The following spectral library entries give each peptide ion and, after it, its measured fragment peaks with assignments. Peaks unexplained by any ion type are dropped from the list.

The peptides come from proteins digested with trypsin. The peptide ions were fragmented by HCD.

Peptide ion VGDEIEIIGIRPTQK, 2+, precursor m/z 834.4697
157.097	3	b2
272.123	29	b3
302.098	25	internal-GDE
358.159	4	internal-DEI
373.172	20	a4
383.156	7	b4-H2O
401.167	45	b4
415.183	20	internal-GDEI
486.255	22	a5
496.241	6	b5-H2O
514.250	13	b5
577.848	11	y10++
615.300	6	a6
625.279	4	b6-H2O
634.390	17	y11++
643.292	28	b6
698.906	22	y12++
699.413	29	y12++ M+1
756.380	13	b7
784.938	18	y14++
785.437	21	y14++ M+1
825.949	23	precursor-NH3++
895.546	6	y8-NH3
912.565	90	y8
1025.648	60	y9
1136.688	7	y10-H2O
1137.660	15	y10-NH3
1154.690	100	y10
1267.787	22	y11
Confidence: high

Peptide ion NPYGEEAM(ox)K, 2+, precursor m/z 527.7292
147.112	19	y1
195.076	14	b2-NH3
230.149	10	y2-CH4SO
294.150	17	y2
358.138	12	b3-NH3
375.165	17	b3
470.711	37	y8++
494.227	18	y4
616.291	97	y6-CH4SO
680.290	100	y6
843.350	13	y7
Confidence: high